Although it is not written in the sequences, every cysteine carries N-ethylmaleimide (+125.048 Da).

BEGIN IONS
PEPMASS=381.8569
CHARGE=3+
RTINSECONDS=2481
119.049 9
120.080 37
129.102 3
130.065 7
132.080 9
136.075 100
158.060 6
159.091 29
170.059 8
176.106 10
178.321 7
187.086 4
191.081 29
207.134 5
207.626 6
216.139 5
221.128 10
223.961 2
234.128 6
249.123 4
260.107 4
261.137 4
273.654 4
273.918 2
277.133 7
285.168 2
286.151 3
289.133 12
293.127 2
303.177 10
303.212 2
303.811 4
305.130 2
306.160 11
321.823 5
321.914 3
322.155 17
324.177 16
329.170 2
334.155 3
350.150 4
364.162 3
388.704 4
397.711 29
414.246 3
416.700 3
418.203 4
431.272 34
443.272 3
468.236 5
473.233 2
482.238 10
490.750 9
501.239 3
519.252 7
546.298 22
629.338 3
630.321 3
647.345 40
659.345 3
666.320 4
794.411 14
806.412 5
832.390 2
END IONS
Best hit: YWFTDQRK (prob. 99%)
Elemental formula: C54H74N14O14
Precursor error: -1.8 ppm
Explained intensity: 68%
Backbone bonds with an ion: 6 of 7
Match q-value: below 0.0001
Precursor neutral mass: 1142.549 Da
Termini: one end was not made by the enzyme
Stretches of unproven order: R7-K8
Annotated peaks:
y2 303.212
y3 431.272
y3 2+ 216.139
y4 546.298
y4 2+ 273.654
y5 647.345
y5 2+ 324.177
y6 794.411
y6 2+ 397.711
y7 2+ 490.750
b2 350.150
y1-H2O 129.102
y3-NH3 414.246
y3-NH3 2+ 207.626
y5-H2O 629.338
y5-NH3 630.321
y6-H2O 2+ 388.704
y7-NH3 2+ 482.238
a2 322.155
int. FT-CO 221.128
int. FT 249.123
int. QR 285.168
int. WF-CO 306.160
int. WF 334.155
int. TDQR 501.239
F immonium 120.080
Y immonium 136.075
W immonium 159.091

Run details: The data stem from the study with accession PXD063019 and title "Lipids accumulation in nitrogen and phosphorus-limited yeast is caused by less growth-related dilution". Organisms in this study: Yarrowia lipolytica and Rhodotorula toruloides. Experimental condition: strain: IFO0880; material: cells; method: label-free data-dependent acquisition, Orbitrap Fusion Lumos. Peptides were produced with trypsin as the protease. Fragmentation by HCD.